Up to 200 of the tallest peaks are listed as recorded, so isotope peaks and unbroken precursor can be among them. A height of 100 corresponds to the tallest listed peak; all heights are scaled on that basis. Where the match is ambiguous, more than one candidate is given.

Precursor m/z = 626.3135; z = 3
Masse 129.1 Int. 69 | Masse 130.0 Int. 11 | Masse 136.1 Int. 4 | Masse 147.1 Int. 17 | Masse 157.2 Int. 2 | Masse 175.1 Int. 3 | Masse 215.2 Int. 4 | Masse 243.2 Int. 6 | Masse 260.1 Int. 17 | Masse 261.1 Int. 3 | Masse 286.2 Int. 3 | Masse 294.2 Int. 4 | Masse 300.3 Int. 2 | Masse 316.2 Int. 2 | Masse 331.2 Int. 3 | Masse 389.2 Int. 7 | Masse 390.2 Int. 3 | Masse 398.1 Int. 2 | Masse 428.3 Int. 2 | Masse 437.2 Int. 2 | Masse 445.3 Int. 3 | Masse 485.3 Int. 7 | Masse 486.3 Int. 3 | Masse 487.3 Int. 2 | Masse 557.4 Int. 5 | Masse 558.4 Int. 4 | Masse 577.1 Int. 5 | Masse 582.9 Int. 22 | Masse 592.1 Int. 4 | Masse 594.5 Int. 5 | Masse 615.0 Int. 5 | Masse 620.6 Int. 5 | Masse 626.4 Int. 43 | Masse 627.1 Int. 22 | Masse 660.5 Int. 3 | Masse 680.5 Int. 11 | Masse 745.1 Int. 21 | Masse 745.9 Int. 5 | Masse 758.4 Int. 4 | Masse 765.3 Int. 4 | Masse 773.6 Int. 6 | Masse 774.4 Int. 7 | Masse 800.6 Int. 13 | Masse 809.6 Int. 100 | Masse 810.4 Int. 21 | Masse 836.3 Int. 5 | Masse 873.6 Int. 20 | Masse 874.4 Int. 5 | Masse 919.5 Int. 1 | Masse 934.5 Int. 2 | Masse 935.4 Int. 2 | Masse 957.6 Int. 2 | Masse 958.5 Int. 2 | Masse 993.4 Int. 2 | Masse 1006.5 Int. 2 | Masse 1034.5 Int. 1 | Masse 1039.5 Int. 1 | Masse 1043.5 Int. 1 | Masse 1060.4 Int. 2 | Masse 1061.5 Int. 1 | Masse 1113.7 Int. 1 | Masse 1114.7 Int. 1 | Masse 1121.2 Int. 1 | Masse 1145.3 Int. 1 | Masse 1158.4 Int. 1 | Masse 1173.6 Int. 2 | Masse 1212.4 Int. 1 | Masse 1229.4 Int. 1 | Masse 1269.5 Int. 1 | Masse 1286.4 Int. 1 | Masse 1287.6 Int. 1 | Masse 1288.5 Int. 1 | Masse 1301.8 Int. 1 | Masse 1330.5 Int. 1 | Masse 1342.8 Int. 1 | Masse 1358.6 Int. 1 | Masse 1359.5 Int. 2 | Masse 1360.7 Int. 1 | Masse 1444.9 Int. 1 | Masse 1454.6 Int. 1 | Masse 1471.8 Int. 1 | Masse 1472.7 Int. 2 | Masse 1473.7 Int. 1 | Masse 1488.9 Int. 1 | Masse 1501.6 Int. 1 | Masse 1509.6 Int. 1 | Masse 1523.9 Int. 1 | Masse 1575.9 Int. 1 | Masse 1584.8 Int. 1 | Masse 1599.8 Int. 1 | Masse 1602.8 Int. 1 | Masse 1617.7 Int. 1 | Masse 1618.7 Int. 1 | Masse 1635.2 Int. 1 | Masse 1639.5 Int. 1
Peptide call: MKEEMDRAQAELNALK
Match probability: 99%
Mods: none
Calculated mass: 1875.9183 Da
Precursor mass error: +0.2 ppm
Matched intensity: 58%
Fragment matches: 147.1 y1 +K, 331.2 y3 +AL, 445.3 y4 +N, 758.4 y7 +AEL, 557.4 y10(2+) +RAQ, 615.0 y11(2+) +D, 680.5 y12(2+) +M, 745.1 y13(2+) +E, 873.6 y15(2+) +KE, 582.9 y15(3+), 389.2 b3 +MKE, 660.5 b11(2+), 129.1 y1-H2O, 428.3 y4-NH3, 260.1 y2 or b2, 800.6 b14-H2O(2+) or y14-H2O(2+), 809.6 y14(2+) or b14(2+), 620.6 precursor-H2O(3+), 390.2 b3 iso1

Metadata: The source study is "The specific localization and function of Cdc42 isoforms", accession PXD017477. Source species: Homo sapiens. Sample details: strain: HEK; material: cell lysate; extract: GFP-Trap immunoprecipitation, on-bead trypsin/LysC digest; time: 2 days after transfection. Protease: trypsin. Spectra from Orbitrap Fusion, fragmentation method HCD. MS2 resolution: low (0.5 m/z tolerance).